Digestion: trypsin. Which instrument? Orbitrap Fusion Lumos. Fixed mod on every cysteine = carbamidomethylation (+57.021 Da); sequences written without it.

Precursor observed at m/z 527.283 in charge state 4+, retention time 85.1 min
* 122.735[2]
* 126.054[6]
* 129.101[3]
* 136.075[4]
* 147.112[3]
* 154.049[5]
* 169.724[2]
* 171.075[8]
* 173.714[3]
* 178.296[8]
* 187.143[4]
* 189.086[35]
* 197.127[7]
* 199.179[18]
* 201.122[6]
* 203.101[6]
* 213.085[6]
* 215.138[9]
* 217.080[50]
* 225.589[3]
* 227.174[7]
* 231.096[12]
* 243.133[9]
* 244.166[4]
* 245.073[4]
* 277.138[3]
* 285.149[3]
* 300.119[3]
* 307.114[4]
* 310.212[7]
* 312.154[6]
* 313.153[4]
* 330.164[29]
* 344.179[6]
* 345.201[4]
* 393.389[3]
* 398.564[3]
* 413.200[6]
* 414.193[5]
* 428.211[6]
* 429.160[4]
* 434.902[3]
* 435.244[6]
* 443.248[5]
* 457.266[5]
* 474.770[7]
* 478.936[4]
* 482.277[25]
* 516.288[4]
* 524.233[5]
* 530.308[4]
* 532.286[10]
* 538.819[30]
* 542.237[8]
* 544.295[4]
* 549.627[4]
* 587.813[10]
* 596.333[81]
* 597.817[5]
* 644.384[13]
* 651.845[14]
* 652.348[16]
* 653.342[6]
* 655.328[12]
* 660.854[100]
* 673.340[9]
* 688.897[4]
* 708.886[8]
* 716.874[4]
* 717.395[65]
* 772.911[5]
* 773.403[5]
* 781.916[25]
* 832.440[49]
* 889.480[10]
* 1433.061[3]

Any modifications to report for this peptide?
No, there is none to report.

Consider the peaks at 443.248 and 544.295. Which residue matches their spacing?
Spacing 101.047 -> threonine (T), residue mass 101.048.

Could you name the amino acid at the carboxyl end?
Lysine [K].

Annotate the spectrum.
y1-18 = 129.101; Y immonium = 136.075; y1 = 147.112; int(LT-28) = 187.143; a2 = 189.086; int(LT-18) = 197.127; int(LL-28) = 199.179; int(TE-28) = 203.101; int(TE-18) = 213.085; int(LT) = 215.138; b2 = 217.080; int(LL) = 227.174; int(TE) = 231.096; int(EL) = 243.133; y2 = 244.166; b3-18 = 312.154; b3 = 330.164; int(LTE) = 344.179; b4 = 443.248; int(ELLT) = 457.266; y7(2+) = 482.277; y4-17 = 530.308; y8(2+) = 538.819; b5 = 544.295; y9-17(2+) = 587.813; y9(2+) = 596.333; y5 = 644.384; y10-18(2+) = 651.845; y10-18(2+) M+1 = 652.348; b6-18 = 655.328; y10(2+) = 660.854; b6 = 673.340; y11-17(2+) = 708.886; y11(2+) = 717.395; y12-18(2+) = 772.911; y12-17(2+) = 773.403; y12(2+) = 781.916; y13(2+) = 832.440

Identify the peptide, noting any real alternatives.
SELLTELEDIYRPFRPK 99%

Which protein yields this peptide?
30S ribosomal protein S1 (rpsA, A0A2L1CCN8), residues 91 to 107 (other genes whose proteins hold it: 11).

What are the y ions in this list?
y1, y2, y5, y7, y8, y9, y10, y11, y12 and y13.

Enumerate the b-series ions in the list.
b2, b3, b4, b5 and b6.